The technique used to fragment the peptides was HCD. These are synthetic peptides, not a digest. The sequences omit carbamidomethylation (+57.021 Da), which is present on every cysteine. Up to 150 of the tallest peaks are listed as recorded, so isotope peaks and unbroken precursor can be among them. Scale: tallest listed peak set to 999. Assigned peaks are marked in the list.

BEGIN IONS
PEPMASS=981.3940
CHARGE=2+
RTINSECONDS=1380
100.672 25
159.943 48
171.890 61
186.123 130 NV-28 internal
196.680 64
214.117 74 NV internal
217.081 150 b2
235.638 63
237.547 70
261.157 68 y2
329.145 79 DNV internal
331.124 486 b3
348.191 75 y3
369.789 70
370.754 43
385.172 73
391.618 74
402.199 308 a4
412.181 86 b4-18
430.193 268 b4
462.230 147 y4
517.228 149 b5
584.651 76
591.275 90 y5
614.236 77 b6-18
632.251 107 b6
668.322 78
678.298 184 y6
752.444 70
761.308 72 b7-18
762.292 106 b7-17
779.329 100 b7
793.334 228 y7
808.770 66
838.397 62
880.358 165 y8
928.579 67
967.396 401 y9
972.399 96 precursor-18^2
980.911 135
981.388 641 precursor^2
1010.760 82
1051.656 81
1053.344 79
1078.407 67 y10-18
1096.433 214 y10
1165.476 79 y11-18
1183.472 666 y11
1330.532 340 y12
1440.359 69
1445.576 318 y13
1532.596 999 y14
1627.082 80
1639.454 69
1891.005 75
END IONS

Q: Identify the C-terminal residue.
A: Lysine (K)

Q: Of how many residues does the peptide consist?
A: Number of residues: 18.

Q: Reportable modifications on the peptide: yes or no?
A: None to report.

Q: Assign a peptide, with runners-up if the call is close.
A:
  TDNVSDFSESSDSENSNK (99%)

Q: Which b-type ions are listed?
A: b2, b3, b4, b5, b6 and b7.

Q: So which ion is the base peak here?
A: The peak at m/z 1532.596 is y14: the last 14 residues (SDFSESSDSENSNK), charge 1+.

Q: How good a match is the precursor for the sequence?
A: With a calculated m/z of 981.3958, the error comes to -1.8 ppm.

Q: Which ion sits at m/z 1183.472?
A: The peak at m/z 1183.472 comes from y11, that is, the last 11 residues (SESSDSENSNK), charge 1+.